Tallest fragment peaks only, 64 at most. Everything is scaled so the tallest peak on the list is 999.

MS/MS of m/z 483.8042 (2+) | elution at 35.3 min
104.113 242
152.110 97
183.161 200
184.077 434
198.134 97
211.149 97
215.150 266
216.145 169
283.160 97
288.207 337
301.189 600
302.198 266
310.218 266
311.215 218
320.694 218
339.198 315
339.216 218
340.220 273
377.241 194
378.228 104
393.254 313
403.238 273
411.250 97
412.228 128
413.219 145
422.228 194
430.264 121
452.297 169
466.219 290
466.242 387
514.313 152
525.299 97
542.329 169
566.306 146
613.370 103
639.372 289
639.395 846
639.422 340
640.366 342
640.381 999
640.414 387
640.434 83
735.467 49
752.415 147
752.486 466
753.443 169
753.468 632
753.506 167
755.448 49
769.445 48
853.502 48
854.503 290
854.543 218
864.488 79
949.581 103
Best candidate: LTLPLQPGK - 99%
Calculated mass: 965.5910 Da
Error: +3.0 ppm
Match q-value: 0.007
Residues the ladder does not order: L5-Q6, P7-K9
Labelled peaks:
301.189  y3
752.486  y7
639.372  y6
310.218  b3-H2O
542.329  y5
412.228  y4-NH3
525.299  y5-NH3
735.467  y7-NH3
853.502  y8

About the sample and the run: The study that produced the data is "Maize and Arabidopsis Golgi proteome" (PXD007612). Organisms in this study: Arabidopsis thaliana and Zea mays. Digestion: trypsin. The instrument in this experiment was TripleTOF 5600.